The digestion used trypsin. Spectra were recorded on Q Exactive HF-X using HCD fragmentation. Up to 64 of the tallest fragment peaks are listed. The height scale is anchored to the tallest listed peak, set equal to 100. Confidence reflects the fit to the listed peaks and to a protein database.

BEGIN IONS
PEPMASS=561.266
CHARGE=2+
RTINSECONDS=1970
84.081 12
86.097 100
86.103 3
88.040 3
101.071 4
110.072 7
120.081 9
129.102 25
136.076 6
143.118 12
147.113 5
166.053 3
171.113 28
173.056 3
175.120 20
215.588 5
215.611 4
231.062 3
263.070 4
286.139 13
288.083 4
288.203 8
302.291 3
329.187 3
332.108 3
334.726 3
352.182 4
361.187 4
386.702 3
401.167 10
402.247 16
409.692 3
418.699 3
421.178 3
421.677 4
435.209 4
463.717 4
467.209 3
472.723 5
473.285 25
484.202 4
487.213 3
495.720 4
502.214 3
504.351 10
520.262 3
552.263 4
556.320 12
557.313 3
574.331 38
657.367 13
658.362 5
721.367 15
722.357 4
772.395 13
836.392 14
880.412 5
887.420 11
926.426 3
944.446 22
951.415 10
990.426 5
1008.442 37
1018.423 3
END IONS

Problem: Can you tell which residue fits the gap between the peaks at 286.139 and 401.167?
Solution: The gap amounts to 115.028; the matching residue is aspartate (D) at residue mass 115.027.

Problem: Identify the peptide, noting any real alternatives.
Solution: LGDDM(ox)TANLR, firm

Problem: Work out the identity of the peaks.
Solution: 86.097 [imm(L/I)], 88.040 [imm(D)], 143.118 [a2], 171.113 [b2], 173.056 [int(GD)], 175.120 [y1], 231.062 [int(DD)], 263.070 [int(DM(ox))], 286.139 [b3], 288.083 [int(GDD)], 288.203 [y2], 329.187 [y6-CH4SO++], 352.182 [y6-H2O++], 361.187 [y6++], 386.702 [y7-CH4SO++], 401.167 [b4], 402.247 [y3], 409.692 [y7-H2O++], 418.699 [y7++], 467.209 [y8-H2O++], 473.285 [y4], 484.202 [b5-CH4SO], 495.720 [y9-H2O++], 552.263 [precursor-H2O++], 556.320 [y5-H2O], 574.331 [y5], 657.367 [y6-CH4SO], 721.367 [y6], 772.395 [y7-CH4SO], 836.392 [y7], 887.420 [y8-CH4SO], 944.446 [y9-CH4SO], 951.415 [y8], 990.426 [y9-H2O], 1008.442 [y9]

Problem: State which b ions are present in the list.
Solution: b2, b3 and b4.

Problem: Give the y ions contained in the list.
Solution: y1, y2, y3, y4, y5, y6, y7, y8 and y9.

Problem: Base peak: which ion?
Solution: The annotation at m/z 86.097 is imm(L/I), which stands for the immonium ion of leucine or isoleucine.